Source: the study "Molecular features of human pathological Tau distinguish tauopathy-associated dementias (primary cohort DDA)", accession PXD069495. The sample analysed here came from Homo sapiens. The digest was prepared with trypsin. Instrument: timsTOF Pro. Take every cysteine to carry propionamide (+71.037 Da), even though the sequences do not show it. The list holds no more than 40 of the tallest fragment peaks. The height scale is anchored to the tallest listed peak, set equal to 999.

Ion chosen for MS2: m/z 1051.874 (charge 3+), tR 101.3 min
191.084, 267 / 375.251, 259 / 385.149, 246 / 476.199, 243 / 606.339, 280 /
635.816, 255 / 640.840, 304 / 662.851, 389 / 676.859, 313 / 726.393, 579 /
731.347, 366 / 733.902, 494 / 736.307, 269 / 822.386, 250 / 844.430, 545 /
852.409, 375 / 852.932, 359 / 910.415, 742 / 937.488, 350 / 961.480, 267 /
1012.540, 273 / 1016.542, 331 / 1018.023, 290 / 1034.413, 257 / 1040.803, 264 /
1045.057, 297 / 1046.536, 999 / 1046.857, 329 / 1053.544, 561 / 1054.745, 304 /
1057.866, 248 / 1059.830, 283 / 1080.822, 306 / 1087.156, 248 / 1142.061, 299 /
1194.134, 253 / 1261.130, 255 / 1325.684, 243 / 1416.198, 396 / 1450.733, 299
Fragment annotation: -
Proposed peptide: unidentified